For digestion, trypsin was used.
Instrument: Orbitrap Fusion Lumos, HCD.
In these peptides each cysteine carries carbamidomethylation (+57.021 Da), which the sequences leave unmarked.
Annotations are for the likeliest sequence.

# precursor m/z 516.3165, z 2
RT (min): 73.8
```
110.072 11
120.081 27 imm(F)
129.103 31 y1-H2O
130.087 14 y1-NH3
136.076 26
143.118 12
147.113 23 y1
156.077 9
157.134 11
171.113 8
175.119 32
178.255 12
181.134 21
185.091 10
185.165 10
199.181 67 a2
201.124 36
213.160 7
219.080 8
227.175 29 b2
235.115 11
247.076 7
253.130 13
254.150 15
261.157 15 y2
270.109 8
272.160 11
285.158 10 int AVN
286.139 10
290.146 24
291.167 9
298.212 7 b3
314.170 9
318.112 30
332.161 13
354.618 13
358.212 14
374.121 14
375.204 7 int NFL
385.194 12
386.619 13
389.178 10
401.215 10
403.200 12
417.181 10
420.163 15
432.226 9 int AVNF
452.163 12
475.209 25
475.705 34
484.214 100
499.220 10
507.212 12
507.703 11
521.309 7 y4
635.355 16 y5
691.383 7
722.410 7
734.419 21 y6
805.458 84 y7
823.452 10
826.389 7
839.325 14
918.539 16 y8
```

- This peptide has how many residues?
  9 amino acid residues.

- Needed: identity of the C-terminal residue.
  Residue: lysine (K).

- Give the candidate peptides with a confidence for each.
  - LLAVNFLNK [0.99]

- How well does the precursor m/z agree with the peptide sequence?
  The m/z should be 516.3160 in theory, so the error is +0.9 ppm.

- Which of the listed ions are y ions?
  y1, y2, y4, y5, y6, y7 and y8.